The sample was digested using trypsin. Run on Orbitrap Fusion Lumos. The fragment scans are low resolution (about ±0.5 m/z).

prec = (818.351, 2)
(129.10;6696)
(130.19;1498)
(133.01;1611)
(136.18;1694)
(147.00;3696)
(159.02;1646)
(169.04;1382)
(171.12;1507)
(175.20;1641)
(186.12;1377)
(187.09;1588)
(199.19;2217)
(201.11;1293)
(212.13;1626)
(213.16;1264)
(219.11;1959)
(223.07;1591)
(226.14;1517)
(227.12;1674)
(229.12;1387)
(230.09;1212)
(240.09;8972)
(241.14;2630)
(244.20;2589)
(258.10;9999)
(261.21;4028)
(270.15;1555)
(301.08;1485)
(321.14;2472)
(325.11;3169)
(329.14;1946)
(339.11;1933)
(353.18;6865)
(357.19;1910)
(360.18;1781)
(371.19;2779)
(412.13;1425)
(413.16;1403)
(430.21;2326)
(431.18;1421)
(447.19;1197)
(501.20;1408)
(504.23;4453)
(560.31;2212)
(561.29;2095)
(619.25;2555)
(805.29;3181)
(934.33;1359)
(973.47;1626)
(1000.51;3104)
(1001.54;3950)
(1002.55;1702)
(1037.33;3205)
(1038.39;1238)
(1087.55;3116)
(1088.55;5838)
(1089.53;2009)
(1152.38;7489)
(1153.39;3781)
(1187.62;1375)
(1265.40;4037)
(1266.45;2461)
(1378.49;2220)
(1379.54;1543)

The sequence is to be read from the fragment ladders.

The precursor sits at m/z 818.351 with charge 2+, so the neutral mass is 1634.687 Da.

From a start of water plus a proton (19.018), the y ions read from the C-terminal end:
y1 147.00: +127.98 = K/Q
y2 261.21: +114.21 = N
y3 447.19: +185.98 = W
y4 504.23: +57.04 = G
y5 619.25: +115.02 = D
y? 805.29: +186.04 = a gap (could be W, or A + D, or E + G, or S + V, in either order)
y? 934.33: +129.04 = E
y? 1037.33: +103.00 = C
y? 1152.38: +115.05 = D
y? 1265.40: +113.02 = L/I
y? 1378.49: +113.09 = L/I
From the final y ion to the full peptide (MH+): 257.20 = a gap (could be A + W, or C(+57.02) + P, or E + K/Q, or R + T, in either order)

b-ion series, N-terminus onward, starting at 1.007 (a proton):
b2 258.10: +257.09 = a gap (could be A + W, or C(+57.02) + P, or E + K/Q, or R + T, in either order)
b3 371.19: +113.09 = L/I

Sequence with mass gaps: <gap 257.09>LLDCE<gap 186.04>DGWN(K/Q). L = Leu or Ile.

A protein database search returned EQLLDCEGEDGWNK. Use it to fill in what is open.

EQ accounts for the 257.09 gap (calc. 257.101).
GE accounts for the 186.04 gap (calc. 186.064).
Calculated mass 1634.688 Da; observed 1634.687 Da.

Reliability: 99%
Fragment assignments:
129.10,y1-H2O
147.00,y1
159.02,immonium W
240.09,b2-H2O
258.10,b2
261.21,y2
353.18,b3-H2O
371.19,b3
430.21,y3-NH3
447.19,y3
504.23,y4
619.25,y5
805.29,y7
934.33,y8
1037.33,y9
1038.39,y9 isotope
1152.38,y10
1153.39,y10 isotope
1265.40,y11
1266.45,y11 isotope
1378.49,y12
1379.54,y12 isotope